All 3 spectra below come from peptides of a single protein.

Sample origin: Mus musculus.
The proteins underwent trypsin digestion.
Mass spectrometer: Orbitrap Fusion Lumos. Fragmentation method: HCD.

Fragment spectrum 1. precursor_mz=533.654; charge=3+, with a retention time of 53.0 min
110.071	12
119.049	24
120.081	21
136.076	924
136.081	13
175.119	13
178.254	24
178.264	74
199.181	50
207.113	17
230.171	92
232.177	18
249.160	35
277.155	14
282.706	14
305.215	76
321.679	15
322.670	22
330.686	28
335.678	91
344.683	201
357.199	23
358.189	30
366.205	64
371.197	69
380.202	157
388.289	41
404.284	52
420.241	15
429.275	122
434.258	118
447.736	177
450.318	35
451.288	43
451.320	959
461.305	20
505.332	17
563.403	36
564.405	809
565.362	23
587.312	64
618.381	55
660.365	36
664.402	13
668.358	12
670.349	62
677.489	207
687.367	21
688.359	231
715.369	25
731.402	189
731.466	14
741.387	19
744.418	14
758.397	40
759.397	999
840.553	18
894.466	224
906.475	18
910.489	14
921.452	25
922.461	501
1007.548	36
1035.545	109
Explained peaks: 451.320 is y1 | 564.405 is y2 | 282.706 is y2^2+ | 677.489 is y3 | 840.553 is y4 | 434.258 is b1 | 587.312 is b2 | 688.359 is b3 | 344.683 is b3^2+ | 759.397 is b4 | 380.202 is b4^2+ | 922.461 is b5 | 1035.545 is b6 | 670.349 is b3-H2O | 335.678 is b3-H2O^2+ | 741.387 is b4-H2O | 371.197 is b4-H2O^2+ | 660.365 is a3 | 731.402 is a4 | 894.466 is a5 | 1007.548 is a6 | 249.160 is int. YL-CO | 277.155 is int. YL | 110.071 is H immonium | 136.076 is Y immonium | 305.215 is tag ion
Matches: {"(tmtpro)-EH(ox)TAYLIK(tmtpro)": "90%"}

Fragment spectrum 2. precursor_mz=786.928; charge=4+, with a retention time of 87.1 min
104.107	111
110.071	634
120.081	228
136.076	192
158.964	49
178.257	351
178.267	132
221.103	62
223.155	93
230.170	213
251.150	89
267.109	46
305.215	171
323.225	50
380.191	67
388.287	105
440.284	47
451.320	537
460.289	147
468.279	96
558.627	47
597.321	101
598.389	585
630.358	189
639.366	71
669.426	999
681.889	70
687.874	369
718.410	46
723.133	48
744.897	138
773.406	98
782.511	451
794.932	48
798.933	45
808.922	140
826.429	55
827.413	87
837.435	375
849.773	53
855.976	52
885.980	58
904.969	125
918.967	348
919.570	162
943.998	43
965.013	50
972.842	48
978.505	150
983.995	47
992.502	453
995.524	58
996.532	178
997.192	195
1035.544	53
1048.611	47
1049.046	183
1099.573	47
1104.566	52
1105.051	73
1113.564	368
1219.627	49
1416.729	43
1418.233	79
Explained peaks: 451.320 is y1 | 598.389 is y2 | 669.426 is y3 | 782.511 is y4 | 919.570 is y5 | 460.289 is y5^2+ | 1048.611 is y6 | 885.980 is y13^2+ | 468.279 is b1 | 597.321 is b2 | 827.413 is b4 | 630.358 is b5^2+ | 687.874 is b6^2+ | 744.897 is b7^2+ | 773.406 is b8^2+ | 808.922 is b9^2+ | 837.435 is b10^2+ | 918.967 is b11^2+ | 992.502 is b12^2+ | 1049.046 is b13^2+ | 1113.564 is b14^2+ | 849.773 is b17^3+ | 983.995 is b12-NH3^2+ | 1104.566 is b14-H2O^2+ | 1105.051 is b14-NH3^2+ | 440.284 is a1 | 223.155 is int. HL-CO | 251.150 is int. HL | 267.109 is int. EH | 380.191 is int. LEH | 110.071 is H immonium | 120.081 is F immonium | 136.076 is Y immonium | 305.215 is tag ion
Matches: {"(tmtpro)-YETEK(tmtpro)N(deam)NGAGYFLEHLAFK(tmtpro)": "95%"}

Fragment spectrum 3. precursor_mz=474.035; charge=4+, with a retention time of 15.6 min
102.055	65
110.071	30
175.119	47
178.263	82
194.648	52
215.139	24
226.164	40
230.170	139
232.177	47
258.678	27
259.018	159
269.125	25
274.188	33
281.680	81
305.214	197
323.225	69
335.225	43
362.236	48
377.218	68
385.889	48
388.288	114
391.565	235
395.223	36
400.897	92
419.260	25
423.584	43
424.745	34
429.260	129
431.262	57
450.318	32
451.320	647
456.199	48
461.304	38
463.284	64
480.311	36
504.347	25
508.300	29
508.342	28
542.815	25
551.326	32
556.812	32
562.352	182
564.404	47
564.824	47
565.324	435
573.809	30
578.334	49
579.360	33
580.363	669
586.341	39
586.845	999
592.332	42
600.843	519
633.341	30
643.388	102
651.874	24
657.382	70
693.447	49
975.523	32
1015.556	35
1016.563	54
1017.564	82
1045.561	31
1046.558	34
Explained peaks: 451.320 is y1 | 226.164 is y1^2+ | 580.363 is y2 | 693.447 is y3 | 651.874 is y9^2+ | 431.262 is b5^2+ | 508.300 is b7^2+ | 565.324 is b8^2+ | 377.218 is b8^3+ | 600.843 is b9^2+ | 400.897 is b9^3+ | 657.382 is b10^2+ | 562.352 is y2-H2O | 281.680 is y2-H2O^2+ | 586.341 is y8-NH3^2+ | 556.812 is b8-NH3^2+ | 592.332 is b9-NH3^2+ | 269.125 is int. PGN | 102.055 is E immonium | 305.214 is tag ion
Matches: {"GTK(tmtpro)NRPGNALEK(tmtpro)": "99%"}

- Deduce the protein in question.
  Cytochrome b-c1 complex subunit 1, mitochondrial (Uqcrc1, Q9CZ13).

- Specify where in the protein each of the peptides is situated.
  YETEKNNGAGYFLEHLAFK (81-99), GTKNRPGNALEK (100-111), EHTAYLIK (127-134).

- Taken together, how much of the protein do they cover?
  The coverage comes to 39 of 480 residues, or 8%.